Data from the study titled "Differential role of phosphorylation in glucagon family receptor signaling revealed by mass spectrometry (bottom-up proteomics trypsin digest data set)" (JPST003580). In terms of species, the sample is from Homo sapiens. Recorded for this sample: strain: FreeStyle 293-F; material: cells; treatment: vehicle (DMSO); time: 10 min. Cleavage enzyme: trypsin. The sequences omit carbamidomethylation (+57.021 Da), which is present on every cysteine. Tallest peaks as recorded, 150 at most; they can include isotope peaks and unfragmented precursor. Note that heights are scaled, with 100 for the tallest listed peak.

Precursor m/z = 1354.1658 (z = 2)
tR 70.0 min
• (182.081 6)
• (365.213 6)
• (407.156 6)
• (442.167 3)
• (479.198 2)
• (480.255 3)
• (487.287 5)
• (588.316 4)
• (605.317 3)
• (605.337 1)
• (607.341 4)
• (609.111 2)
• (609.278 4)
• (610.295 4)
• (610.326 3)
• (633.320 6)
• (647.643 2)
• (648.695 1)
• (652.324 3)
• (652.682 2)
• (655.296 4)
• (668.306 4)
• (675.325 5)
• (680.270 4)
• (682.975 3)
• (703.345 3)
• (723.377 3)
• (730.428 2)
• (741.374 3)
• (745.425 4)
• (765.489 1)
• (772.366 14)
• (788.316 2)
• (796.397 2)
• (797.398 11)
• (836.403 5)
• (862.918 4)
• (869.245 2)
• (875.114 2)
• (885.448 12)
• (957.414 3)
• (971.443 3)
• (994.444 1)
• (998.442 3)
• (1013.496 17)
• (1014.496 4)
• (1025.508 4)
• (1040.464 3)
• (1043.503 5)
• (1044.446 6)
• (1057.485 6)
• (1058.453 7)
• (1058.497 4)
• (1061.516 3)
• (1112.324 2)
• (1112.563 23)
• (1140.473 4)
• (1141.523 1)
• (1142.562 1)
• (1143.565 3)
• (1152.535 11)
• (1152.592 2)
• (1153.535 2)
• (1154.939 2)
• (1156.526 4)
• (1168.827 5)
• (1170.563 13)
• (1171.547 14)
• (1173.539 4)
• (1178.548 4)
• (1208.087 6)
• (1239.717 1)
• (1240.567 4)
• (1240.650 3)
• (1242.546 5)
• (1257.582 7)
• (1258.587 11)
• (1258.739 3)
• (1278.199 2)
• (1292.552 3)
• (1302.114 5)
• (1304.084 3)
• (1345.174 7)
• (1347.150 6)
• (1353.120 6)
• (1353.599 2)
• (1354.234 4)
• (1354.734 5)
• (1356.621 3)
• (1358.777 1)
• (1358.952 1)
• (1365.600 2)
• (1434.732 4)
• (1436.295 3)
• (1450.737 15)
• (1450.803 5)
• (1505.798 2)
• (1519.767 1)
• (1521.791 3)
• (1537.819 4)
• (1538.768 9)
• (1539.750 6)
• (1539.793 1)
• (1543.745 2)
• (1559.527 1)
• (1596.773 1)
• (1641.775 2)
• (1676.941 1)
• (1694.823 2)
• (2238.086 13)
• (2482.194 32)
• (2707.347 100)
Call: IIQDYYCTLSPLQVQLYEDFAK (confidence 99%)
Modified residues: only the fixed ones; Chemical formula: C125H187N27O38S; Calculated monoisotopic mass: 2706.3251 Da; Matched intensity: 46%; Bond coverage: 13 of 21; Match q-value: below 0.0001; Protein match: TATA-binding protein-associated factor 172 (BTAF1, O14981); Position in protein: 1516-1537; Order taken from the database: I1-D4, C7-T8, P11-Q13, F20-K22
Interpreted peaks: precursor 2707.35; y9 1112.56; y8 1013.50; y12 1450.74; y6 772.37; b9 1170.56; y18 2238.09; y7 885.45; b9-H2O 1152.54; precursor-H2O^2+ 1345.17; b10 1257.58; y3 365.21; b8 1057.49; QDY internal 407.16; b5 633.32; b10-NH3 1240.57; y8 13C 1014.50; y5 609.28; b8 13C 1058.50; y13 1537.82; y4 480.26; b6 796.40; b14 1694.82; b9-H2O 13C 1153.54; y13-H2O 1519.77; a9 1142.56